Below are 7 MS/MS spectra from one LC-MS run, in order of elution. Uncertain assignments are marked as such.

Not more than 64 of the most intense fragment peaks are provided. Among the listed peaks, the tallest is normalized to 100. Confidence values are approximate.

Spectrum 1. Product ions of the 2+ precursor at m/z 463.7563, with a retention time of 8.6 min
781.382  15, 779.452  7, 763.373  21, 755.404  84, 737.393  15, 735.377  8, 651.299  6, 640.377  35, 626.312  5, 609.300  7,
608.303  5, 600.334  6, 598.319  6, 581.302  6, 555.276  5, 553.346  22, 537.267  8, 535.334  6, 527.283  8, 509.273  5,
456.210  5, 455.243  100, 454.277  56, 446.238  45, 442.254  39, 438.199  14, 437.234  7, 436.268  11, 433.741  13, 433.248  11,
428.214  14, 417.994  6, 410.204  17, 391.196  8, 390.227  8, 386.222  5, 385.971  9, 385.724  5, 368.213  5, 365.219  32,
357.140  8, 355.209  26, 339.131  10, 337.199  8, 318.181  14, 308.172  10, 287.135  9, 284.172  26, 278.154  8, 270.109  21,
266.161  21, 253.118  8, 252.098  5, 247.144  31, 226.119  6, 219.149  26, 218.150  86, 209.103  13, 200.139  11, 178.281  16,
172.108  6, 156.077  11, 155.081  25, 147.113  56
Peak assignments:
m/z 455.243: precursor-NH3 2+
m/z 755.404: y7
m/z 147.113: y1
m/z 454.277: y4
m/z 640.377: y6
m/z 355.209: y3
m/z 284.172: y2
m/z 553.346: y5
m/z 270.109: b2-NH3
m/z 266.161: y2-H2O
m/z 763.373: b7-NH3
m/z 737.393: y7-H2O
m/z 209.103: int(AH)
m/z 436.268: y4-H2O
m/z 308.172: int(VAH)
m/z 287.135: b2
m/z 357.140: b3-NH3
m/z 337.199: y3-H2O
m/z 172.108: b1
m/z 626.312: b6-NH3
m/z 555.276: b5-NH3
m/z 456.210: b4-NH3
Top candidate: (+43.01)-KDSVVAHK (confidence 0.90)
Elemental formula: C39H67N13O13
Intensity explained: 49%
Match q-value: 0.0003
Residues whose order the peaks leave open: none

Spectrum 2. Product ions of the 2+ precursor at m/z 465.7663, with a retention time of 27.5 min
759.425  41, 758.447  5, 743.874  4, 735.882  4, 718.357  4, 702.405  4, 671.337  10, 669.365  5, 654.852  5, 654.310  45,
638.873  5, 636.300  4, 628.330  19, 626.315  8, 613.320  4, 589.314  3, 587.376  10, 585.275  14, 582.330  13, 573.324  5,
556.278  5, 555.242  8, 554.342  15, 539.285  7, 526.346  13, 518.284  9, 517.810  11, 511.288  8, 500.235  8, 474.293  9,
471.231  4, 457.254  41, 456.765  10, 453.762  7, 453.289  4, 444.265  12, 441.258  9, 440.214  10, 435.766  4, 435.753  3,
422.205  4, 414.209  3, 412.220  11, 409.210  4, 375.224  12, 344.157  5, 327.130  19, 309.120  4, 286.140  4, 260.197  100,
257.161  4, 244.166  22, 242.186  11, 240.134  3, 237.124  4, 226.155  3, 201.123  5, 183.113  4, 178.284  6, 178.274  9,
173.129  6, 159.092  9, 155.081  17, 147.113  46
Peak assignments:
m/z 260.197: y2
m/z 147.113: y1
m/z 654.310: b6-NH3
m/z 457.254: precursor-NH3 2+
m/z 759.425: y7
m/z 327.130: b3-NH3
m/z 375.224: y3
m/z 242.186: y2-H2O
m/z 587.376: y5
m/z 671.337: b6
m/z 456.765: precursor-H2O 2+
m/z 440.214: b4-NH3
m/z 474.293: y4
m/z 539.285: b5-NH3
m/z 344.157: b3
m/z 702.405: y6
m/z 286.140: int(GDI)
Top candidate: (+43.01)-KGDIVDIK (confidence 0.90)
Elemental formula: C40H71N11O14
Intensity explained: 53%
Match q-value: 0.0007
Residues whose order the peaks leave open: none

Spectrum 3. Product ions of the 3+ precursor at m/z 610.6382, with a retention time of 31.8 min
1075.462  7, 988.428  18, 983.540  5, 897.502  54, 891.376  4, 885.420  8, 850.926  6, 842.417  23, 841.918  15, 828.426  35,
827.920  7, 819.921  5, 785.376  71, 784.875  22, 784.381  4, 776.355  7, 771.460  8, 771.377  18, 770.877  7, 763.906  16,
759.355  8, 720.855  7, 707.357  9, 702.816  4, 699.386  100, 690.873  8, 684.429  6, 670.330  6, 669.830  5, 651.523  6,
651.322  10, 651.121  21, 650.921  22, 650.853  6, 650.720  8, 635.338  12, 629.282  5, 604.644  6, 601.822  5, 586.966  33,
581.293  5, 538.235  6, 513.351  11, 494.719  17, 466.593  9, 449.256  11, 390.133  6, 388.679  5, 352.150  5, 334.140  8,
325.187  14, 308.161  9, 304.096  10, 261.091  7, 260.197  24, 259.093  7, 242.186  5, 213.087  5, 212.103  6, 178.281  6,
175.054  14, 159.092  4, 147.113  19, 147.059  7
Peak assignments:
m/z 699.386: y12 2+
m/z 828.426: y14 2+
m/z 147.113: y1
m/z 763.906: y13 2+
m/z 175.054: b1
m/z 513.351: y4
m/z 304.096: b2
m/z 466.593: y12 3+
m/z 690.873: y12-NH3 2+
m/z 147.059: a1
m/z 650.853: y11 2+
m/z 819.921: y14-NH3 2+
Top candidate: (+43.01)-MEEPGPRFSQDLPRK (confidence 0.40)

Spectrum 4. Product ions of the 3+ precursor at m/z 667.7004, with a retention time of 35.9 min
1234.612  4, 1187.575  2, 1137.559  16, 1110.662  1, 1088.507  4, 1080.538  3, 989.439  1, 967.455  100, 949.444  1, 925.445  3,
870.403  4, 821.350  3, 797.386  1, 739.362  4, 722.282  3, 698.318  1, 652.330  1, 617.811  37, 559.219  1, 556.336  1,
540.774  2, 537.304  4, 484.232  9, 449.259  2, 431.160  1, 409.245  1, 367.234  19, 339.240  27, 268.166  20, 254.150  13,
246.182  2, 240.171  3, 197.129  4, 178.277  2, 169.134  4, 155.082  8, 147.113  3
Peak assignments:
m/z 147.113: y1
m/z 1110.662: y10
Top candidate: SDSQASLTVPLSPQVVRSK selected as M+2 (confidence 0.40)

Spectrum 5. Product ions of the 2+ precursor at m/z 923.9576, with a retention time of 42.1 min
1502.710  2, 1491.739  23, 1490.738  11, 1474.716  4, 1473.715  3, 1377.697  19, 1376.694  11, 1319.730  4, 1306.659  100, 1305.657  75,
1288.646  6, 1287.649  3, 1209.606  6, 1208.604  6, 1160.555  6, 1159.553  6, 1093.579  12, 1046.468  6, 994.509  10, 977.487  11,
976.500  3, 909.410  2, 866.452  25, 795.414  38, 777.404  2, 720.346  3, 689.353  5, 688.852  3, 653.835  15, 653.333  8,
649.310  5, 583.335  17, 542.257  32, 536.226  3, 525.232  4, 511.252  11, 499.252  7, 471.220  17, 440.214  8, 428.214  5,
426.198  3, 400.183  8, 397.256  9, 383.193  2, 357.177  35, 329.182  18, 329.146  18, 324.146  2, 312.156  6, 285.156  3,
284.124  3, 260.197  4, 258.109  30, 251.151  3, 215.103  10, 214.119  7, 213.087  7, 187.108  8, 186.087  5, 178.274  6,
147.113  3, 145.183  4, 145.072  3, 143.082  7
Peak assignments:
m/z 1306.659: y11 13C
m/z 1305.657: y11
m/z 795.414: y6
m/z 357.177: b3
m/z 542.257: b5
m/z 258.109: b2
m/z 866.452: y7
m/z 329.146: int(DVN)
m/z 329.182: a3
m/z 471.220: b4
m/z 583.335: y4
m/z 1093.579: y9
m/z 1376.694: y12
m/z 1490.738: y13
m/z 977.487: y8-NH3
m/z 511.252: int(PDVQA)
m/z 994.509: y8
m/z 215.103: int(DV)
m/z 397.256: y3
m/z 440.214: int(PDVQ)
m/z 653.333: y11 2+
m/z 400.183: int(DVNA)
m/z 187.108: int(DV-CO)
m/z 214.119: int(VN)
m/z 143.082: b1
m/z 213.087: int(PD)
m/z 1209.606: y10 13C
m/z 1208.604: y10
m/z 312.156: int(PDV)
m/z 649.310: int(PDWHL)
m/z 186.087: int(NA)
m/z 1474.716: y13-NH3 13C
m/z 525.232: b5-NH3
m/z 260.197: y2
m/z 285.156: int(VNA)
m/z 251.151: int(HL)
m/z 536.226: int(PDWH)
m/z 1473.715: y13-NH3
m/z 284.124: int(APD)
m/z 1287.649: y11-H2O
m/z 688.852: y12 2+
m/z 976.500: y8-H2O
m/z 147.113: y1
m/z 324.146: int(WH)
m/z 777.404: y6-H2O
m/z 383.193: int(APDV)
Top candidate: (+43.01)-VDVNAPDVQAPDWHLK (confidence 0.90)
Elemental formula: C82H123N23O26
Intensity explained: 83%
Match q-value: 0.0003
Residues whose order the peaks leave open: P11-D12

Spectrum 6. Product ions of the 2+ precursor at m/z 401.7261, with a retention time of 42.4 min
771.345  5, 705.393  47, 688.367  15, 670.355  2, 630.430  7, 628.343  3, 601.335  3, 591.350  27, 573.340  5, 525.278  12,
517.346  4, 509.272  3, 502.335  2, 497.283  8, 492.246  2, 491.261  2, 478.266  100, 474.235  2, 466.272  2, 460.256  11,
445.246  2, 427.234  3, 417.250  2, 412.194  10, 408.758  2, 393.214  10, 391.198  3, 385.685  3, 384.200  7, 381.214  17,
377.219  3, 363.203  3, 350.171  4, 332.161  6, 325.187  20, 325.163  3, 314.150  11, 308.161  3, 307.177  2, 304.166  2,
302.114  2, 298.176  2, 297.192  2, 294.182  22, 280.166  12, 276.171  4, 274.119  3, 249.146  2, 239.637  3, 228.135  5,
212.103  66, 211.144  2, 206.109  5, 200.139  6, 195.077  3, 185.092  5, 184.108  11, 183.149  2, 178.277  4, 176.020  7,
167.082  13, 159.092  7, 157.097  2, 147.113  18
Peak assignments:
m/z 478.266: y4
m/z 212.103: b2
m/z 705.393: y6
m/z 591.350: y5
m/z 294.182: y2
m/z 325.187: b3
m/z 147.113: y1
m/z 381.214: y3
m/z 688.367: y6-NH3
m/z 167.082: int(PS-H2O)
m/z 280.166: int(LPS-H2O)
m/z 314.150: int(PSF-H2O)
m/z 184.108: a2
m/z 460.256: y4-H2O
m/z 393.214: precursor-NH3 2+
m/z 332.161: int(PSF)
m/z 200.139: int(NL-CO)
m/z 185.092: int(PS)
m/z 573.340: y5-H2O
m/z 228.135: int(NL)
m/z 276.171: y2-H2O
m/z 363.203: y3-H2O
m/z 509.272: b5
m/z 239.637: y4 2+
m/z 308.161: b3-NH3
m/z 195.077: b2-NH3
m/z 297.192: a3
m/z 491.261: b5-H2O
m/z 183.149: int(LP-CO)
m/z 492.246: b5-NH3
m/z 298.176: int(LPS)
m/z 157.097: int(PS-CO)
m/z 445.246: int(LPSF)
m/z 211.144: int(LP)
m/z 307.177: b3-H2O
Top candidate: PNLPSFK (confidence 0.99)
Elemental formula: C38H59N9O10
Intensity explained: 79%
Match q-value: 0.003
Residues whose order the peaks leave open: none

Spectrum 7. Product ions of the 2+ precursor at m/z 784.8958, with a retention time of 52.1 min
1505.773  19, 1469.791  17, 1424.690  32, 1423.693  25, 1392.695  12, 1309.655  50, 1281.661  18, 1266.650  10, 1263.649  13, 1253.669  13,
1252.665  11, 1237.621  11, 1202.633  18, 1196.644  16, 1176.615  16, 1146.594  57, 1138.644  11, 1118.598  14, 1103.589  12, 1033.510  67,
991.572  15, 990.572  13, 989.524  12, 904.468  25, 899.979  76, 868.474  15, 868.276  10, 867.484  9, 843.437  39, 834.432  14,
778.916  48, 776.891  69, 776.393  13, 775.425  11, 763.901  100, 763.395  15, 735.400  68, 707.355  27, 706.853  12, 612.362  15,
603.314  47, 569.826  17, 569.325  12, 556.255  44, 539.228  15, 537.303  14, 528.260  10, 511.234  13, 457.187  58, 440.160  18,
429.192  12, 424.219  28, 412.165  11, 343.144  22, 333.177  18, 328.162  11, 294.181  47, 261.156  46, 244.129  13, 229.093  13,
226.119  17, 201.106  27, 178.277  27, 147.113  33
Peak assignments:
m/z 147.113: y1
m/z 333.177: y3
m/z 569.826: y10 2+ 13C
m/z 991.572: y9 13C
m/z 1253.669: y11 13C
m/z 990.572: y9
m/z 706.853: y12 2+
m/z 569.325: y10 2+
m/z 1252.665: y11
Top candidate: (+43.01)-LC(+57.02)DFGFARIIGEK (confidence 0.40)

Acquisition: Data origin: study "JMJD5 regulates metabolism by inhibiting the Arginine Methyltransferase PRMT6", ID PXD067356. Organisms in this study: Homo sapiens and Mus musculus. Sample conditions: genotype: JMJD5 catalytically dead mutant. The proteins underwent trypsin digestion. Recorded with HCD fragmentation (instrument: Orbitrap Fusion Lumos).